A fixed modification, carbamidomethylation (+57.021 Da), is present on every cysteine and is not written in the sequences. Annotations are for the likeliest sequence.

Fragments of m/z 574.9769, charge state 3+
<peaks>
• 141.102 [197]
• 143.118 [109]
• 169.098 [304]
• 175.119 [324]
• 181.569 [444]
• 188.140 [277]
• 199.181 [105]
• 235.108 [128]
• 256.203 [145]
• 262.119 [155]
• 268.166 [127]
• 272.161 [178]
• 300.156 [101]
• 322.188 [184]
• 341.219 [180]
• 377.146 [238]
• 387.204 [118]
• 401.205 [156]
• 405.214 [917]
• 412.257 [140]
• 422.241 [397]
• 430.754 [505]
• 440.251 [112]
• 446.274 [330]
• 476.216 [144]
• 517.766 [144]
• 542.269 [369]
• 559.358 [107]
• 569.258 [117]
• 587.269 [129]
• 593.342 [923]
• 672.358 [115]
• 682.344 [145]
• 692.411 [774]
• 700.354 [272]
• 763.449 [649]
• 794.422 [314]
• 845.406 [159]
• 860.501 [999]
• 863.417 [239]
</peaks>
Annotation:
- 175.12: y1
- 446.27: y3
- 593.34: y4
- 692.41: y5
- 763.45: y6
- 860.50: y7
- 430.75: y7^2
- 272.16: b2
- 401.21: b3
- 587.27: b5
- 700.35: b6
- 863.42: b7
- 422.24: y7-17^2
- 569.26: b5-18
- 682.34: b6-18
- 845.41: b7-18
- 672.36: a6
- 141.10: PA-28 internal
- 169.10: PA internal
- 268.17: PAV internal
- 300.16: K[Acetyl]E internal
- 143.12: immonium K(ac)
Candidate: TK[Acetyl]EEGLYPAVFTK[Acetyl]R
Confidence: good, 85%
Modified residues: acetylation on K2 and acetylation on K13
Calculated mass: 1721.8988 Da
Error: +5.8 ppm
Source protein: BEM1-interacting protein 1 (BOI1, P38041)
Species: Saccharomyces cerevisiae
Observed mass: 1721.909 Da
Residues the ladder does not order: T1-K2, E4-G5, T12-K13

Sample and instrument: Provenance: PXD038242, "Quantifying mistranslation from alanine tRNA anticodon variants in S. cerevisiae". The biological material was derived from Saccharomyces cerevisiae. Recorded for this sample: material: cells; medium: medium lacking leucine and uracil. The digesting enzyme was trypsin. Fragmentation by HCD; spectra measured on Orbitrap Eclipse.